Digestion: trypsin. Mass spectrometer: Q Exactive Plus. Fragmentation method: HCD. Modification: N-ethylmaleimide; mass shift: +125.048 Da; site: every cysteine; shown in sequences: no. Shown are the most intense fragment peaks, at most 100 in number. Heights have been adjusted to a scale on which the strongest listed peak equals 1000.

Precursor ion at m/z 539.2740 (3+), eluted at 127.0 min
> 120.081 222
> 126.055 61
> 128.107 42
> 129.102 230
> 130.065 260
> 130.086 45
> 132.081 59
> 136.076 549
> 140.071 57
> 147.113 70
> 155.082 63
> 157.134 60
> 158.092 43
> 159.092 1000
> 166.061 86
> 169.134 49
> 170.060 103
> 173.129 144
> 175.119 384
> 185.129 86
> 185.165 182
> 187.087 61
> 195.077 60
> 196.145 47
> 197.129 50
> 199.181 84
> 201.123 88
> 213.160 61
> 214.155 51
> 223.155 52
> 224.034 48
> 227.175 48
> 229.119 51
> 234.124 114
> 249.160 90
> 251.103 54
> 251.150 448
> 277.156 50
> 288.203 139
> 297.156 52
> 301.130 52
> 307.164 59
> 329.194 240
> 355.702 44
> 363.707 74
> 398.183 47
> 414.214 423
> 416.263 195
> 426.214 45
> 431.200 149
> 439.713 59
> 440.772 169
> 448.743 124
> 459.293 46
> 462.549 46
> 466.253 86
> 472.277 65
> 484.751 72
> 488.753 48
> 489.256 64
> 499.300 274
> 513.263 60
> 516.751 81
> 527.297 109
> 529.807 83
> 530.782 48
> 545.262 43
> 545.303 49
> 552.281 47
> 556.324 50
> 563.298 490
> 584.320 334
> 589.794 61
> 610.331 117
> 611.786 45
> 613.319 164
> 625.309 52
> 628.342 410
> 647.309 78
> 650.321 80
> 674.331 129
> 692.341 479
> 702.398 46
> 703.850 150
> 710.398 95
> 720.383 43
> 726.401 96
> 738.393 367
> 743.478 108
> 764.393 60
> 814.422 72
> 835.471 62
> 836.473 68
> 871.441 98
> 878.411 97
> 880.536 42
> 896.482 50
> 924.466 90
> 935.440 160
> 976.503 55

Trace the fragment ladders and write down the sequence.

Precursor m/z 539.2740 at 3+ works out to 1614.800 Da neutral mass.

y ions: C-terminus first, starting mass water plus a proton (19.018):
y1 175.119: +156.101 = R
y2 288.203: +113.084 = L/I
y3 416.263: +128.060 = Q
y4 563.298: +147.035 = M(+15.99)
y5 692.341: +129.043 = E
y6 878.411: +186.070 = W
y7 935.440: +57.029 = G
End of the y ladder to MH+: 680.37 = a gap of unknown composition

b ladder (N-terminus first), start = proton (1.007):
b2 251.150: +250.143 = a gap consistent with H + L/I
b3 414.214: +163.064 = Y
b4 527.297: +113.083 = L/I
b5 584.320: +57.023 = G
b7 738.393: +154.073 = a gap consistent with G + P
b8 924.466: +186.073 = W

b 584.320 plus y 935.440 differs from the neutral mass plus two protons by 97.05 = P

Result: [gap 250.143]YLGPGWEM(+15.99)QLR, incomplete where a mass is shown. Any L could be I.

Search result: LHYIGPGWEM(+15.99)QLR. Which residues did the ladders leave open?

- LH: calculated 250.143, observed 250.143
Peptide mass: 1614.798 Da (calculated).

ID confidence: secure, 99%
Assignments: 175.12: y1 +R, 288.20: y2 +L, 416.26: y3 +Q, 563.30: y4 +M(+15.99), 692.34: y5 +E, 878.41: y6 +W, 439.71: y6(2+), 935.44: y7 +G, 516.75: y8(2+) +P, 545.26: y9(2+) +G, 251.15: b2 +LH, 414.21: b3 +Y, 527.30: b4 +I, 584.32: b5 +G, 738.39: b7 +PG, 924.47: b8 +W, 158.09: y1-NH3, 628.34: y5-CH4SO, 674.33: y5-H2O, 814.42: y6-CH4SO, 431.20: y6-NH3(2+), 871.44: y7-CH4SO, 484.75: y8-CH4SO(2+), 513.26: y9-CH4SO(2+), 720.38: b7-H2O, 223.16: a2, 499.30: a4, 556.32: a5, 710.40: a7, 896.48: a8, 155.08: internal-GP, 249.16: internal-YI-CO, 277.16: internal-YI, 301.13: internal-HY, 398.18: internal-GPGW, 136.08: immonium Y, 159.09: immonium W